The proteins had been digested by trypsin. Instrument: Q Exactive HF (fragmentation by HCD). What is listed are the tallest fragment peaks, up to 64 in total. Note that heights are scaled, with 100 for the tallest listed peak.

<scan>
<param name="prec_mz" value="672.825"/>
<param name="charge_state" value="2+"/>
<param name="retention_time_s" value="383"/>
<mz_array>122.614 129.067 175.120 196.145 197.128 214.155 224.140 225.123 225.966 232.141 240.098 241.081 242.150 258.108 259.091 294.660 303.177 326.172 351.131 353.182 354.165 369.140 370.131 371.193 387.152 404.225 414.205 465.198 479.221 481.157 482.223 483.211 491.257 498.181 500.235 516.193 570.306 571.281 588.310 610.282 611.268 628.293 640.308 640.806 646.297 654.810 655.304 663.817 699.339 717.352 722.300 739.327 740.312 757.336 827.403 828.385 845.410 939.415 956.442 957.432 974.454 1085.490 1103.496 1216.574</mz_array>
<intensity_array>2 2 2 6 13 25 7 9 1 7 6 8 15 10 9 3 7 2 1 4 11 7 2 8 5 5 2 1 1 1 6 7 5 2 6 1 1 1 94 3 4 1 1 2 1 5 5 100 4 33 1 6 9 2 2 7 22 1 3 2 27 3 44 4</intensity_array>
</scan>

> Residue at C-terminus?
R, that is, arginine.

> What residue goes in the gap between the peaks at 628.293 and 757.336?
Gap of 129.043 observed, consistent with residue mass 129.043 for glutamate (E).

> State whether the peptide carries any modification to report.
No modifications to list.

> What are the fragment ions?
prec-H2O^2 663.817 | y6 588.310 | y10 1103.496 | y7 717.352 | y9 974.454 | a2 214.155 | y8 845.410 | b2 242.150 | b3-NH3 354.165 | int. EQ 258.108 | b2-NH3 225.123 | int. EE 259.091 | b6-NH3 740.312 | b3 371.193 | int. EE-H2O 241.081 | b2-H2O 224.140 | int. EEQ-H2O 369.140 | y2 232.141 | b4-NH3 483.211 | y3 303.177 | y8-NH3 828.385 | b4-H2O 482.223 | int. EQ-H2O 240.098 | b6-H2O 739.327 | b4 500.235 | int. EEQ 387.152 | y4 404.225 | y5 491.257 | b3-H2O 353.182 | b5-NH3 611.268 | y11 1216.574 | y7-H2O 699.339 | y10-H2O 1085.490 | b5-H2O 610.282 | y9-H2O 956.442 | y6^2 294.660 | b6 757.336 | y9-NH3 957.432 | y1 175.120 | int. AG 129.067 | y8-H2O 827.403 | y8-H2O^2 414.205 | y9-NH3^2 479.221 | y6-NH3 571.281 | int. EEQE 516.193 | b5 628.293

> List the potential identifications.
QLEEQEPSTAGR 99%

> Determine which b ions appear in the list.
b2, b3, b4, b5 and b6.